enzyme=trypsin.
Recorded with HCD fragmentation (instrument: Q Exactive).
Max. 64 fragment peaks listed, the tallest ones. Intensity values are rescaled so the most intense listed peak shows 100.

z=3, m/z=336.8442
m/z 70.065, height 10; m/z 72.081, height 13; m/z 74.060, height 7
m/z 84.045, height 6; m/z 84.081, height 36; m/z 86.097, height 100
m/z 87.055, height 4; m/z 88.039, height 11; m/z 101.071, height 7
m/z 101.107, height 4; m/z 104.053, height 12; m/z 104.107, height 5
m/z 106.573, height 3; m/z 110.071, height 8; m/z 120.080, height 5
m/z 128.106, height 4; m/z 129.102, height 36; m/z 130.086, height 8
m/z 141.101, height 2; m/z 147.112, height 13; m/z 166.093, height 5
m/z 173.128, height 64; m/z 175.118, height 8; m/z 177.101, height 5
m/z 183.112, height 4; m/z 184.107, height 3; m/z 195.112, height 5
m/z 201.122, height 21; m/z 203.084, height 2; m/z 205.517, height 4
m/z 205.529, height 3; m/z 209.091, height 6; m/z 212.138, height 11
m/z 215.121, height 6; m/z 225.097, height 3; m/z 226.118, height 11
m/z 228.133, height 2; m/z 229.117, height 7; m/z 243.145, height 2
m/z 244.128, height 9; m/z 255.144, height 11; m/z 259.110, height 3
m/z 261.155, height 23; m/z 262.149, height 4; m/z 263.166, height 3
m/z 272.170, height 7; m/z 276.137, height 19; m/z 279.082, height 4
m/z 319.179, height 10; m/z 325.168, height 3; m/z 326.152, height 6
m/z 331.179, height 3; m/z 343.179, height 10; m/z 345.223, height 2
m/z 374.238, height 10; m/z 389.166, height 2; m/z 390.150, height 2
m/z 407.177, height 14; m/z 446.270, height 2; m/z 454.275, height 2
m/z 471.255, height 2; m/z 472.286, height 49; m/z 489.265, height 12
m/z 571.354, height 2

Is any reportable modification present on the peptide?
Yes, the following: oxidation on M2.

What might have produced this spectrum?
KM[+15.9949]MLDLNK 98%

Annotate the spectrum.
y1^2: 74.060
immonium K-NH3: 84.081
immonium L/I: 86.097
immonium N: 87.055
immonium D: 88.039
a1: 101.107
immonium M: 104.053
y1-H2O: 129.102
y1-NH3: 130.086
y1: 147.112
b2-CH4SO: 212.138
y2-H2O: 243.145
y2-NH3: 244.128
b2-NH3: 259.110
y2: 261.155
b2: 276.137
b3-CH4SO: 343.179
y3: 374.238
b3-H2O: 389.166
b3-NH3: 390.150
b3: 407.177
y4-H2O: 471.255
y4: 489.265

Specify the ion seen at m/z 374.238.
mz=374.238; ion=y3; description=the last 3 residues (LNK), charge 1+